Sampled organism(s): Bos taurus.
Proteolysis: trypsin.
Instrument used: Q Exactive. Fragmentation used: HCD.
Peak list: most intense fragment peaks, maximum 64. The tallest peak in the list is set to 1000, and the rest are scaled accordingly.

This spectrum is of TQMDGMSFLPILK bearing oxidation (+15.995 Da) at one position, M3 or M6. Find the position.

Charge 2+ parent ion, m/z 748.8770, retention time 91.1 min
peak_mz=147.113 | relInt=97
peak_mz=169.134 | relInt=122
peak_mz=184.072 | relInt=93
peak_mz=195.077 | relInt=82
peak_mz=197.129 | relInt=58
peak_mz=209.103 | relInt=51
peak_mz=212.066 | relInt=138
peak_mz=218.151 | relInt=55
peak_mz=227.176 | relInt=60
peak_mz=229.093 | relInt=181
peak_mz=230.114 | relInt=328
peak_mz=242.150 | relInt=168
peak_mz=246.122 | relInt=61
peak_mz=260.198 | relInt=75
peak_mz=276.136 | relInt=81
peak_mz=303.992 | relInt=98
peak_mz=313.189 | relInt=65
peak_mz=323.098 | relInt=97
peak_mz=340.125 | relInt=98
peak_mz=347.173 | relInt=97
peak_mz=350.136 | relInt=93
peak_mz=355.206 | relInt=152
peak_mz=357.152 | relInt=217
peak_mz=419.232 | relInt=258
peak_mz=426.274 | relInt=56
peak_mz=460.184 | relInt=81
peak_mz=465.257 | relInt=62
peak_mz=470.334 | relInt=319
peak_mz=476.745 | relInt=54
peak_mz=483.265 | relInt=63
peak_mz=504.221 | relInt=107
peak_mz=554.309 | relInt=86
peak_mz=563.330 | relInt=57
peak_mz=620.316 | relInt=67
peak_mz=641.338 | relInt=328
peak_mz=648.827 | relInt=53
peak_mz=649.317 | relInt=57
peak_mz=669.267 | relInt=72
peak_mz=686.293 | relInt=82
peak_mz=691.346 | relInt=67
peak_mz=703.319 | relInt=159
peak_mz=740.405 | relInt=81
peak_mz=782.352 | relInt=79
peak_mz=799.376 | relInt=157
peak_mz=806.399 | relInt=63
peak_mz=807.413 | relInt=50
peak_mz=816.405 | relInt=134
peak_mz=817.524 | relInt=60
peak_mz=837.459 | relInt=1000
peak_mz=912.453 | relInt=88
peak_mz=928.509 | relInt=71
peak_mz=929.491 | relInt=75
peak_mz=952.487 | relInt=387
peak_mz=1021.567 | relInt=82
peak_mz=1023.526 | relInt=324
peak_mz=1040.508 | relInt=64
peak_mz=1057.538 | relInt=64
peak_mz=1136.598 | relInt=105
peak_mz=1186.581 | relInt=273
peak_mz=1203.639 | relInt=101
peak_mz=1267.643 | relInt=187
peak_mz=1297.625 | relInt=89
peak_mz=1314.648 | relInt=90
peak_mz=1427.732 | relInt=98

Placement on M6 fits y9 at 1021.567 and y10 at 1136.598; placement on M3 does not. The modification is placed on M6, which gives TQMDGM[Oxidation]SFLPILK.

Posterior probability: 0.98
Peak assignments:
147.113,y1
260.198,y2
470.334,y4
817.524,y7
1021.567,y9
1136.598,y10
1267.643,y11
230.114,b2
1203.639,y11-CH4SO